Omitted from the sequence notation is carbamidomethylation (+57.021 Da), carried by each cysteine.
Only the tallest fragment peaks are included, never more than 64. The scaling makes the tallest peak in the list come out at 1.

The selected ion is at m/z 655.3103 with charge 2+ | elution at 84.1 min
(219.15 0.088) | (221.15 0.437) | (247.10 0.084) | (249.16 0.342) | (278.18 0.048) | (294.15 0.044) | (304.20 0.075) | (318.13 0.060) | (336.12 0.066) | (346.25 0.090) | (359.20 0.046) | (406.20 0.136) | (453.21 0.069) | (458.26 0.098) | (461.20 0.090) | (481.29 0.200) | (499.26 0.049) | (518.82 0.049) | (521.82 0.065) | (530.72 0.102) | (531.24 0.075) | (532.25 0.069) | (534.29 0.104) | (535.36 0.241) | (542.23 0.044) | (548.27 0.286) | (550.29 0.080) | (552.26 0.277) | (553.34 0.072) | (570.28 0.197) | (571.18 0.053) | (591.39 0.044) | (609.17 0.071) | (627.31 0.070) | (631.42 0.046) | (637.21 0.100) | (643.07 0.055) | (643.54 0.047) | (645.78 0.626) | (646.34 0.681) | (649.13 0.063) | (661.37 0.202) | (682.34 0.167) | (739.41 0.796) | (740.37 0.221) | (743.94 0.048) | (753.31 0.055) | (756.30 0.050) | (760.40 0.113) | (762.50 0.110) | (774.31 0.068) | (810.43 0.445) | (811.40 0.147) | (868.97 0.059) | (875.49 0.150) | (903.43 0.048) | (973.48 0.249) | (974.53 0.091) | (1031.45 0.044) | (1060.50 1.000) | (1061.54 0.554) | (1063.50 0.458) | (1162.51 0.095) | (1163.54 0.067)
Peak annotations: 346.25: y3; 461.20: y4; 548.27: y5; 661.37: y6; 760.40: y7; 875.49: y8; 1063.50: y10; 1162.51: y11; 247.10: b2; 304.20: b3; 550.29: b5; 762.50: b7; 531.24: y5-NH3; 631.42: b6-H2O; 219.15: a2; 646.34: p-H2O++; 1163.54: y11 isotope
Best hit: FVGMDVLSDGNR - almost certain
Modifications: none; Monoisotopic mass: 1308.6132 Da; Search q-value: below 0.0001; Protein: isoleucine--tRNA ligase (AB1Y20_015614, A0AB34JXM8); Observed mass: 1308.606 Da; Order not fixed by the main ion series: G10-R12

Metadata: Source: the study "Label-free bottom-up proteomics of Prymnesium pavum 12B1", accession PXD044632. The sample was obtained from Prymnesium parvum. Proteolysis: trypsin. Mass spectrometer: Orbitrap Fusion. Fragmentation method: CID. The fragment scans are low resolution (about ±0.5 m/z).